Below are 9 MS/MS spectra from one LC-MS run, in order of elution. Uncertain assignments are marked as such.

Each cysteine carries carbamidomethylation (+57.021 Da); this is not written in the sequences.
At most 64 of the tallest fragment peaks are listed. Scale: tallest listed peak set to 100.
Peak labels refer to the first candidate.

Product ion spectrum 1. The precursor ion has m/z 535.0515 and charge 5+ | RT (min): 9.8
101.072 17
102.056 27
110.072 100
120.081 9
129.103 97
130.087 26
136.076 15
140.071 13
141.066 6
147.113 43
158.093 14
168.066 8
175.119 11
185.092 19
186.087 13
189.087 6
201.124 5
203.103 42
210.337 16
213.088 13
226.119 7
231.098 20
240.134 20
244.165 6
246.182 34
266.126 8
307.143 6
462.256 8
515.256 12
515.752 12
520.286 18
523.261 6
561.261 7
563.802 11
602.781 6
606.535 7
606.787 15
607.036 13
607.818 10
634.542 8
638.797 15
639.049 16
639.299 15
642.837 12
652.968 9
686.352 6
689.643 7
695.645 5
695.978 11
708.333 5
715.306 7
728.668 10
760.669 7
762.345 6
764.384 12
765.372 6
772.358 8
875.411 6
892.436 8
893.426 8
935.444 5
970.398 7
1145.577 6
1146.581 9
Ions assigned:
mz,ion
147.113,y1 +K
246.182,y2 +V
462.256,y4 +SE
764.384,y7 +TSN
892.436,y8 +Q
515.256,y9^2 +H
772.358,y13^2
695.645,y18^3
728.668,y19^3 +V
231.098,b2 +TE
129.103,y1-H2O
130.087,y1-NH3
875.411,y8-NH3
213.088,b2-H2O
203.103,a2
101.072,immonium Q
102.056,immonium E
110.072,immonium H
120.081,immonium F
695.978,y18^3 iso1
Top candidate: TEQ(deam)KVESSTHETFHHQTSNSEVK (35%) / TEQKVESSTHETFHHQTSN(deam)SEVK (30%) / TEQKVESSTHETFHHQ(deam)TSNSEVK (20%) / TEQKVESSTHETFHHQTSNSEVK with an M+1 precursor (5%)
Either deamidation, or the instrument picked a heavier isotope.

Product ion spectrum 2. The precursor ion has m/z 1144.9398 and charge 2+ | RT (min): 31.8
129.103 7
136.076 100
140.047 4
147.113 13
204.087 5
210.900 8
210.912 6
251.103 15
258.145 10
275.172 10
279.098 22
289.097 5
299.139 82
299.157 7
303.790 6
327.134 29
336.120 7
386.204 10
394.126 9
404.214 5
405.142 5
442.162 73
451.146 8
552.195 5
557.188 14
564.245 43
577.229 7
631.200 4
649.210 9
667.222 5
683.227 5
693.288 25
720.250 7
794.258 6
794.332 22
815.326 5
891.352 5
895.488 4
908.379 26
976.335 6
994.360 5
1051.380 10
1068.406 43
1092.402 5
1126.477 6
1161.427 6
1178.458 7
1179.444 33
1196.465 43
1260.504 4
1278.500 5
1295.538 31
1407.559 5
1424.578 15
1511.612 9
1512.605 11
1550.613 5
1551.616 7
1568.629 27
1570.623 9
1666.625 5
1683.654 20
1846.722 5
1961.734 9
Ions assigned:
mz,ion
147.113,y1 +K
275.172,y2 +Q
404.214,y3 +E
564.245,y4 +C
693.288,y5 +E
794.332,y6 +T
908.379,y7 +N
1068.406,y8 +C
1196.465,y9 +Q
1295.538,y10 +V
1424.578,y11 +E
1511.612,y12 +S
1568.629,y13 +G
1683.654,y14 +D
1846.722,y15 +Y
1961.734,y16 +D
327.134,b2 +YY
442.162,b3 +D
720.250,b5 +YD
129.103,y1-H2O
258.145,y2-NH3
386.204,y3-H2O
891.352,y7-NH3
1051.380,y8-NH3
1178.458,y9-H2O
1179.444,y9-NH3
1278.500,y10-NH3
1407.559,y11-NH3
1550.613,y13-H2O
1551.616,y13-NH3
1666.625,y14-NH3
299.139,a2
251.103,int. YD-CO
279.098,int. YD
289.097,int. QC
336.120,int. YDG
394.126,int. DYD
451.146,int. DYDG
557.188,int. YDYD
136.076,immonium Y
1512.605,y12 iso1
Top candidate: YYDYDGSEVQCNTECEQK with an M+1 precursor (99%)
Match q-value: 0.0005

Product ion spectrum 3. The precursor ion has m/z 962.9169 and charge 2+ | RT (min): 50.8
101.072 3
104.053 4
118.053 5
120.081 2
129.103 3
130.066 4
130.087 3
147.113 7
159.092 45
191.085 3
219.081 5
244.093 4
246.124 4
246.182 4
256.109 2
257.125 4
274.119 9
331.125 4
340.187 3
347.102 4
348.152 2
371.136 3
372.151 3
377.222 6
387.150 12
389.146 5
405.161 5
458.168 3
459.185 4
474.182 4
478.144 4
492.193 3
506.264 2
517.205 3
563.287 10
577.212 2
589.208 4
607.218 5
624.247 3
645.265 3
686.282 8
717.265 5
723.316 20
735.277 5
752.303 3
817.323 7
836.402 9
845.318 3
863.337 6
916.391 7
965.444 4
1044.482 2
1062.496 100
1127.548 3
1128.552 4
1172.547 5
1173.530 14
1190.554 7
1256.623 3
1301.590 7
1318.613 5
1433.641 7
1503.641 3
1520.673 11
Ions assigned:
mz,ion
147.113,y1 +K
246.182,y2 +V
377.222,y3 +M
506.264,y4 +E
563.287,y5 +G
723.316,y6 +C
836.402,y7 +I
965.444,y8 +E
1062.496,y9 +P
1190.554,y10 +Q
1318.613,y11 +Q
1433.641,y12 +D
1520.673,y13 +S
219.081,b2 +MS
405.161,b3 +W
492.193,b4 +S
607.218,b5 +D
735.277,b6 +Q
863.337,b7 +Q
129.103,y1-H2O
130.087,y1-NH3
1044.482,y9-H2O
1172.547,y10-H2O
1173.530,y10-NH3
1301.590,y11-NH3
1503.641,y13-NH3
387.150,b3-H2O
474.182,b4-H2O
589.208,b5-H2O
717.265,b6-H2O
845.318,b7-H2O
191.085,a2
244.093,int. DQ
246.124,int. SW-CO
256.109,int. SW-H2O
257.125,int. QQ
274.119,int. SW
331.125,int. SDQ
340.187,int. PEI
347.102,int. CGE
371.136,int. WSD-H2O
372.151,int. DQQ
389.146,int. WSD
459.185,int. SDQQ
478.144,int. CGEM
517.205,int. WSDQ
686.282,int. PEICGE
101.072,immonium Q
104.053,immonium M
159.092,immonium W
Top candidate: MSWSDQQPEICGEMVK (99%)
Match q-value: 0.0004

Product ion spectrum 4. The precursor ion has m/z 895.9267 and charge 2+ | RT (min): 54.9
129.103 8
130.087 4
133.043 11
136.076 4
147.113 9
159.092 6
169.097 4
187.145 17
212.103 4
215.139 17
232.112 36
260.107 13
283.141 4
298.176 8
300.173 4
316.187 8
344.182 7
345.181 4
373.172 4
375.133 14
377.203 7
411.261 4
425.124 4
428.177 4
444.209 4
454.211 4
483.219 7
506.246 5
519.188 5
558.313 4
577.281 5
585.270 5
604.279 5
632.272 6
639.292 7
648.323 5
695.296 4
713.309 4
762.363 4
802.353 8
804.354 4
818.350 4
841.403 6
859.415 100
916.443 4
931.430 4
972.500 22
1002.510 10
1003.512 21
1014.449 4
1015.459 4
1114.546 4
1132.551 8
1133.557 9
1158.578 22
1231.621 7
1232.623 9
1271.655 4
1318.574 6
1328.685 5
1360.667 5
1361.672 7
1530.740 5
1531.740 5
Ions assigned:
mz,ion
147.113,y1 +K
377.203,y3 +TE
506.246,y4 +E
577.281,y5 +A
648.323,y6 +A
762.363,y7 +N
859.415,y8 +P
972.500,y9 +I
1158.578,y10 +W
1271.655,y11 +L
1328.685,y12 +G
1530.740,y14 +DS
260.107,b2 +CV
375.133,b3 +D
519.188,b5 +SG
632.272,b6 +L
818.350,b7 +W
931.430,b8 +I
129.103,y1-H2O
130.087,y1-NH3
841.403,y8-H2O
133.043,a1
232.112,a2
604.279,a6
212.103,int. PN
283.141,int. PNA
300.173,int. LW
373.172,int. DSGL
483.219,int. PNAAE
159.092,immonium W
1531.740,y14 iso1
Top candidate: CVDSGLWIPNAAETEK with an M+1 precursor (99%)
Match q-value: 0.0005

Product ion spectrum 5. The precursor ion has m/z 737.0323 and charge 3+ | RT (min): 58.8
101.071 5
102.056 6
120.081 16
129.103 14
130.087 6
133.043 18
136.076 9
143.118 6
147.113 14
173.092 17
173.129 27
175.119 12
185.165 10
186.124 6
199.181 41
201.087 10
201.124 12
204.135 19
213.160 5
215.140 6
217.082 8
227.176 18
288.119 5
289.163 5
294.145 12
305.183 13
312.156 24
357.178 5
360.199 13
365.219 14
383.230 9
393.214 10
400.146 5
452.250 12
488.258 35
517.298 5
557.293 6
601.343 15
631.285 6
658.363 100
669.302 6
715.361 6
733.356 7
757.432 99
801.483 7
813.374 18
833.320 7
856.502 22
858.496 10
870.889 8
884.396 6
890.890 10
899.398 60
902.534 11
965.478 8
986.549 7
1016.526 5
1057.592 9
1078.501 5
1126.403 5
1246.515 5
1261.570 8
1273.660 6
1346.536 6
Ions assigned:
mz,ion
175.119,y1 +R
289.163,y2 +N
360.199,y3 +A
488.258,y4 +Q
601.343,y5 +I
658.363,y6 +G
757.432,y7 +V
856.502,y8 +V
1016.526,y9 +C
227.176,b2 +LI
557.293,b6
715.361,b8 +SA
1078.501,b11 +FTD
452.250,b5-H2O
199.181,a2
217.082,int. TD
357.178,int. IGDA
101.071,immonium Q
120.081,immonium F
133.043,immonium C(cam)
Top candidate: LIGDASSAFTDNCVVGIQANR with an M+1 precursor (99%)
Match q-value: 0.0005

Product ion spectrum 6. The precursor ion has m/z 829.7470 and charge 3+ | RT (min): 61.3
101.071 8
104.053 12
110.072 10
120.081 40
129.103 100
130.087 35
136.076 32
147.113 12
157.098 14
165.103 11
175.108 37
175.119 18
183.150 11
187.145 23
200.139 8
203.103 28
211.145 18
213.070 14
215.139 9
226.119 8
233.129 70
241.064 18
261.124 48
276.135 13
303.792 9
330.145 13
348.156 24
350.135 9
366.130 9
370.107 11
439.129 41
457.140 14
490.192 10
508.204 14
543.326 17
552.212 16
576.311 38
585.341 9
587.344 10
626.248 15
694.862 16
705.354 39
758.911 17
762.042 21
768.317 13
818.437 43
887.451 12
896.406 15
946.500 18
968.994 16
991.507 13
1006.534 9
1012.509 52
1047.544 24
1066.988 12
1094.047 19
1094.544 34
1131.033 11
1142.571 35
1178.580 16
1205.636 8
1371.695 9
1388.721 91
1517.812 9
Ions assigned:
mz,ion
175.119,y1 +R
576.311,y5
705.354,y6 +E
818.437,y7 +L
946.500,y8 +Q
1047.544,y9 +T
1178.580,y10 +M
1388.721,y12 +PL
694.862,y12^2
758.911,y13^2 +K
968.994,y17^2
1012.509,y18^2 +S
1094.047,y19^2 +Y
1142.571,y20^2 +P
203.103,b2 +TT
1371.695,y12-NH3
175.108,a2
183.150,int. PL-CO
200.139,int. AK
211.145,int. PL
233.129,int. PY-CO
261.124,int. PY
330.145,int. PYS-H2O
348.156,int. PYS
350.135,int. YDA
366.130,int. SYD
626.248,int. PYSYD
101.071,immonium Q
104.053,immonium M
136.076,immonium Y
1094.544,y19^2 iso1
Top candidate: TTPYSYDAAKPLMTQLESSVQR with an M+1 precursor (99%)
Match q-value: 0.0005

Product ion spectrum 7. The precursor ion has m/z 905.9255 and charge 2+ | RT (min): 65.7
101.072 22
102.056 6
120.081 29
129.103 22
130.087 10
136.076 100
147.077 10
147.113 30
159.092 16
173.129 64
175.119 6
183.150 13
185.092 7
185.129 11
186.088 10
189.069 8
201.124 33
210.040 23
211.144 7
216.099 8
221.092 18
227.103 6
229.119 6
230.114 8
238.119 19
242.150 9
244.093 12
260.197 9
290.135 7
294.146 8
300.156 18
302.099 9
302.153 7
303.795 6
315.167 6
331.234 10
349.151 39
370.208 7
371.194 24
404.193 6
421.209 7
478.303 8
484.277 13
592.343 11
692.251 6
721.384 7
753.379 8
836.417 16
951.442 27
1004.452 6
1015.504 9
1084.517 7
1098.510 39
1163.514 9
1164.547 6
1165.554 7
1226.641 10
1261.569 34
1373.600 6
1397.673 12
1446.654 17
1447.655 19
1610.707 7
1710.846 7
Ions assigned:
mz,ion
147.113,y1 +K
260.197,y2 +I
331.234,y3 +A
478.303,y4 +F
592.343,y5 +N
721.384,y6 +E
836.417,y7 +D
951.442,y8 +D
1098.510,y9 +F
1261.569,y10 +Y
1446.654,y12 +GQ
201.124,b2 +SI
421.209,b4 +YG
129.103,y1-H2O
130.087,y1-NH3
173.129,a2
185.129,int. AI
186.088,int. GQ
216.099,int. EN-CO
221.092,int. YG
244.093,int. EN
349.151,int. YGQ
101.072,immonium Q
102.056,immonium E
120.081,immonium F
136.076,immonium Y
1447.655,y12 iso1
Top candidate: SIYGQYFDDENFAIK with an M+1 precursor (99%)
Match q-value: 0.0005

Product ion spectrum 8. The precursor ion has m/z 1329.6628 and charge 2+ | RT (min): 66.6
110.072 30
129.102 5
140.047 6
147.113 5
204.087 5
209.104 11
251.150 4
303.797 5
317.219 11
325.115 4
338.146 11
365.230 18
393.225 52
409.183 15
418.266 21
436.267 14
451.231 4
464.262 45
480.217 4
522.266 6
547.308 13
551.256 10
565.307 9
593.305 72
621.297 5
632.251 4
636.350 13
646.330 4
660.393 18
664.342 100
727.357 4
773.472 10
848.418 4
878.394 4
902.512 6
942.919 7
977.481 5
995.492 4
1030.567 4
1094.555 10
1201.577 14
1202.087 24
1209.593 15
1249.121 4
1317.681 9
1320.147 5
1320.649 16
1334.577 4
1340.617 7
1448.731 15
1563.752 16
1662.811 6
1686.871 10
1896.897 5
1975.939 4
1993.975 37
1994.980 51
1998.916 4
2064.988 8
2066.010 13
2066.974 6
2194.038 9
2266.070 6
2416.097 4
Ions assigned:
mz,ion
147.113,y1 +K
317.219,y3 +GI
418.266,y4 +T
547.308,y5 +E
660.393,y6 +L
773.472,y7 +I
902.512,y8 +E
1030.567,y9 +Q
1317.681,y12 +GTE
1448.731,y13 +M
1563.752,y14 +D
1662.811,y15 +V
1896.897,y17 +SF
1993.975,y18 +P
2064.988,y19 +A
2194.038,y20 +E
1201.577,y22^2 +HA
393.225,b4
464.262,b5 +A
593.305,b6 +E
664.342,b7 +A
848.418,b9 +PS
995.492,b10 +F
1094.555,b11 +V
1209.593,b12 +D
1340.617,b13 +M
878.394,b17^2
942.919,b18^2 +E
129.102,y1-H2O
1975.939,y18-H2O
1249.121,y23-H2O^2
646.330,b7-H2O
977.481,b10-H2O
365.230,a4
436.267,a5
565.307,a6
1320.147,prec-H2O^2
1320.649,prec-NH3^2
209.104,int. HA
251.150,int. IH
338.146,int. HAE
409.183,int. HAEA
451.231,int. IHAE
110.072,immonium H
1202.087,y22^2 iso1
1994.980,y18 iso1
Top candidate: AAIHAEAPSFVDMGTEQEILETGIK with an M+1 precursor (99%)
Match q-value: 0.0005

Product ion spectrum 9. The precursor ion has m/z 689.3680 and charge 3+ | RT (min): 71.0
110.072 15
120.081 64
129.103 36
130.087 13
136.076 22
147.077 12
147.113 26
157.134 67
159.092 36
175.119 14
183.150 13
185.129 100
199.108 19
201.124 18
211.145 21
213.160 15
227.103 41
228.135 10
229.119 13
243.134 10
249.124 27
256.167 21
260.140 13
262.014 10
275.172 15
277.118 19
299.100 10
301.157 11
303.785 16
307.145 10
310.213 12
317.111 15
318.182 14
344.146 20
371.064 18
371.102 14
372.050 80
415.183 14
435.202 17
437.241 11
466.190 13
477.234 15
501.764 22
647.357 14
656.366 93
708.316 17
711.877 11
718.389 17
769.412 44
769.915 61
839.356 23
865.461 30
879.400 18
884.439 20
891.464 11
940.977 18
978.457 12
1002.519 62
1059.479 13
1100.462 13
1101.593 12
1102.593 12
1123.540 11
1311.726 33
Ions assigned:
mz,ion
147.113,y1 +K
275.172,y3 +GA
435.202,y4 +C
647.357,y6 +LV
718.389,y7 +A
865.461,y8 +F
1002.519,y9 +H
501.764,y9^2
1101.593,y10 +V
1311.726,y12 +PL
656.366,y12^2
769.412,y14^2 +PE
884.439,y16^2 +DD
940.977,y17^2 +L
185.129,b2 +IA
129.103,y1-H2O
130.087,y1-NH3
201.124,y2-NH3
711.877,y13-H2O^2
157.134,a2
183.150,int. PL-CO
199.108,int. PE-CO
211.145,int. PL
213.160,int. LV
227.103,int. PE
229.119,int. LD
310.213,int. PLV
344.146,int. LDD
415.183,int. ALDD
437.241,int. PEPL
110.072,immonium H
120.081,immonium F
769.915,y14^2 iso1
1102.593,y10 iso1
Top candidate: IALDDPEPLVHFALVCGAK with an M+1 precursor (99%)
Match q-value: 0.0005

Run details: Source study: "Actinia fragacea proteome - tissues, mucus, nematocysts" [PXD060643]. Origin (species): Actinia fragacea. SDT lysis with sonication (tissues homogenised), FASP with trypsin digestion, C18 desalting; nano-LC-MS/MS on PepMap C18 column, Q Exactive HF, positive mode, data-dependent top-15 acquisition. Sample conditions: extract: SDT buffer protein extract, trypsin digest. Digestion: trypsin. MS instrument: Q Exactive HF | fragmentation: HCD.